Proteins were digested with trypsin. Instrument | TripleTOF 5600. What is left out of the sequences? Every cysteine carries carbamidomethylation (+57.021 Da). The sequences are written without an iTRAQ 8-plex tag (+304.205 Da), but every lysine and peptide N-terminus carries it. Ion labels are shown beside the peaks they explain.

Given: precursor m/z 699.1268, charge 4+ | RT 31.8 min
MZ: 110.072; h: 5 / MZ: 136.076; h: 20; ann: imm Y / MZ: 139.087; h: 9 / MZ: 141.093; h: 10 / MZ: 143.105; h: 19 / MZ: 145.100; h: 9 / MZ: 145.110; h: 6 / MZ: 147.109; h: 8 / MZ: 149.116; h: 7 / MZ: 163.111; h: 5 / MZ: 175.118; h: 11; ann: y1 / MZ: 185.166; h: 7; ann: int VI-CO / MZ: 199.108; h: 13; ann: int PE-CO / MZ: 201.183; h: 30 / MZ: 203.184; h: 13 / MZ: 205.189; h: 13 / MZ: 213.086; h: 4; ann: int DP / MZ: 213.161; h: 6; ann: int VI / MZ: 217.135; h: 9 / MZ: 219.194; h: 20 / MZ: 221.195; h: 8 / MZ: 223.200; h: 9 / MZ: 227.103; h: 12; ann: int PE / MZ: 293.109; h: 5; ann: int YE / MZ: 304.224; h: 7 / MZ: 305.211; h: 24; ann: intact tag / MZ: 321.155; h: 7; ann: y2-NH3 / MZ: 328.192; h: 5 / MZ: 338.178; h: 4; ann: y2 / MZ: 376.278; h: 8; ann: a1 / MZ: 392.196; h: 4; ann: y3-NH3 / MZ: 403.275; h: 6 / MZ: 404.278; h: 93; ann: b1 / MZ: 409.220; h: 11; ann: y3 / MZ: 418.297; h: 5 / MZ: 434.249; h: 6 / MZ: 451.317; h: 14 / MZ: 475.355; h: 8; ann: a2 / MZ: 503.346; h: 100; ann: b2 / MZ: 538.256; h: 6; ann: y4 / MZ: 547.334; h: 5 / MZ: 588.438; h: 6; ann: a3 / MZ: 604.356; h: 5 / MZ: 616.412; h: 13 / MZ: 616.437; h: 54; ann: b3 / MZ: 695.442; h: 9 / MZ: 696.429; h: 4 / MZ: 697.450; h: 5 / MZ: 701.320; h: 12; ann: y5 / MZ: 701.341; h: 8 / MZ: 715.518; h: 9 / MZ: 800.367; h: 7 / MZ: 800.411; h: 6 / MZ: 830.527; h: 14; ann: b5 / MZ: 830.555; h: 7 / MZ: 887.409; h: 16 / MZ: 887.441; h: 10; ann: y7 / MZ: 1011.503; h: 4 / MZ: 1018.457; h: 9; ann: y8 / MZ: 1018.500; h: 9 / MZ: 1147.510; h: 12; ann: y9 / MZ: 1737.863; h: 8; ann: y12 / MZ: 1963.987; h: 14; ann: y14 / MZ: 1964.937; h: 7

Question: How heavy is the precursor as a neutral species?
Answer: 2792.478 Da, from (m/z − 1.00728) × 4.

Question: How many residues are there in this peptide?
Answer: Its length is 19 residues.

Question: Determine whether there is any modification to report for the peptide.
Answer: Negative.

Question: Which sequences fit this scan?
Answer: {"VVIVDPETGKEMSVYEAYR": "confident, 99%"}

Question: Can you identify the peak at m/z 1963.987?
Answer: m/z: 1963.987 | Ion: y14 | Description: the last 14 residues (PETGKEMSVYEAYR), charge 1+